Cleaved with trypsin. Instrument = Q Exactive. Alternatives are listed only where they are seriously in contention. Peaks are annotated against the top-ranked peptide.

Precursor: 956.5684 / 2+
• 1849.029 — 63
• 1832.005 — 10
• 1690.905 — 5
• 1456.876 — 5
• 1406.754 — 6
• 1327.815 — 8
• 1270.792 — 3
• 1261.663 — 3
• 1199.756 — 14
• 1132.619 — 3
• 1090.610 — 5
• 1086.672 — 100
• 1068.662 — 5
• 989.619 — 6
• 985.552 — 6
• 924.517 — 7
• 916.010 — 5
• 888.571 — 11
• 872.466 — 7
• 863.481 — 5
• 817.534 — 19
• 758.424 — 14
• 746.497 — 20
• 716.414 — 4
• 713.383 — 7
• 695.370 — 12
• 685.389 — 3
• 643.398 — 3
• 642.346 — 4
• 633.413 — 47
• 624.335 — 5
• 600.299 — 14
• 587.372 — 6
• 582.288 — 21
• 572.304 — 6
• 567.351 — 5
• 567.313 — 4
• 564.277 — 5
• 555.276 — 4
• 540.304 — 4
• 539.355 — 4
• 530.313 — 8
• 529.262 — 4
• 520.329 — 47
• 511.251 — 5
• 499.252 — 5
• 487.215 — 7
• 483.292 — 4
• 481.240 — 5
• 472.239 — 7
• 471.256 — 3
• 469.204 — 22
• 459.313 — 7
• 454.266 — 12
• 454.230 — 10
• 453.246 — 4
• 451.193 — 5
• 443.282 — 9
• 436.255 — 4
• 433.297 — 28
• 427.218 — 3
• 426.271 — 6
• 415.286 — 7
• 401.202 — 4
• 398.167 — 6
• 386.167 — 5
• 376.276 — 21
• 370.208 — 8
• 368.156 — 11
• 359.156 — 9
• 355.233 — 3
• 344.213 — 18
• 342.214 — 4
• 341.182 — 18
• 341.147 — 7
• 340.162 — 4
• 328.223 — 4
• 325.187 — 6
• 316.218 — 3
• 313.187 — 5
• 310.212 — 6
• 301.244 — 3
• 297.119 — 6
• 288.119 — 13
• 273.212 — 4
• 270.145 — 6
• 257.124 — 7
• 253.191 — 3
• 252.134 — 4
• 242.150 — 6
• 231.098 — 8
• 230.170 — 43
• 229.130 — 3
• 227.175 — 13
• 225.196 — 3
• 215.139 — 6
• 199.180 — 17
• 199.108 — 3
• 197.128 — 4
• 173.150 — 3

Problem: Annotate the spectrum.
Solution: 376.276 is y1; 433.297 is y2; 520.329 is y3; 633.413 is y4; 746.497 is y5; 817.534 is y6; 888.571 is y7; 989.619 is y8; 1086.672 is y9; 1199.756 is y10; 1270.792 is y11; 1327.815 is y12; 227.175 is b2; 328.223 is b3; 642.346 is b7; 713.383 is b8; 415.286 is y2-H2O; 1068.662 is y9-H2O; 310.212 is b3-H2O; 567.313 is b6-H2O; 624.335 is b7-H2O; 695.370 is b8-H2O; 199.180 is a2; 685.389 is a8; 197.128 is int IT-H2O; 199.108 is int PT; 215.139 is int IT; 231.098 is int TE; 242.150 is int GAL; 252.134 is int PTA-H2O; 257.124 is int GAGA; 270.145 is int PTA; 288.119 is int TEG; 313.187 is int AGAL; 341.182 is int PTAA; 359.156 is int TEGA; 401.202 is int ITEG; 454.266 is int PTAAI; 567.351 is int PTAAIL; 230.170 is cleaved tag

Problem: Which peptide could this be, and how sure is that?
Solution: IITEGAGALPTAAILSGK[TMT6plex]
Reliability: 99%

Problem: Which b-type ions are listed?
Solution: b2, b3, b7 and b8.

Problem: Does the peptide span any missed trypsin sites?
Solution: None were missed.